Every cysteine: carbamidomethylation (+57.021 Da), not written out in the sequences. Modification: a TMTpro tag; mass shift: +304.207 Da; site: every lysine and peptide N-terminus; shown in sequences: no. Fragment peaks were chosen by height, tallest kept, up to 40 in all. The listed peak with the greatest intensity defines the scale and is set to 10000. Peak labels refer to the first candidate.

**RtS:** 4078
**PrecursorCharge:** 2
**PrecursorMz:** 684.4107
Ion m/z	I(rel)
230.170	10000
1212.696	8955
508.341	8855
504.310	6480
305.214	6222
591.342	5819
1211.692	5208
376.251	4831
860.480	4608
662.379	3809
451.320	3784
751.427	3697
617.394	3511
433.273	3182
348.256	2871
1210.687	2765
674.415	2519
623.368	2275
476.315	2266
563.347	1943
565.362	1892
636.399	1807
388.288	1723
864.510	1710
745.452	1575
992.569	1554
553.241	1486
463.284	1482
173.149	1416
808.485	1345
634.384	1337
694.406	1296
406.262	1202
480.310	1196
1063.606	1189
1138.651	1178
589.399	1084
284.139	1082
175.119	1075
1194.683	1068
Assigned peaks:
intact tag 305.214
a_1+ 348.256
b_1+ 376.251
b_2+ 433.273
y_1+ 451.320
a_3+ 476.315
b_3+ 504.310
y_2+ 508.341
a_4+ 589.399
b_4+ 617.394
y_3+ 623.368
b_5+ 674.415
y_4+ 694.406
b_6+ 745.452
y_5+ 751.427
b_7+ 860.480
y_6+ 864.510
y_8+ 992.569
Suggested sequence: AGALGADGK
Estimated probability: 0.99
Modifications: only the fixed ones; Monoisotopic mass: 1366.8066 Da; Intensity explained: 51%; Cleavages seen: 8 of 8; Neutral mass: 1366.807 Da; Residues the ladder does not order: none

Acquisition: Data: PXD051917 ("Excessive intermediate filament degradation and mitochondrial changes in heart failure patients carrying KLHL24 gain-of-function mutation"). Source organism: Homo sapiens. The digesting enzyme was trypsin. Precursors were fragmented using HCD; instrument: Orbitrap Exploris 480.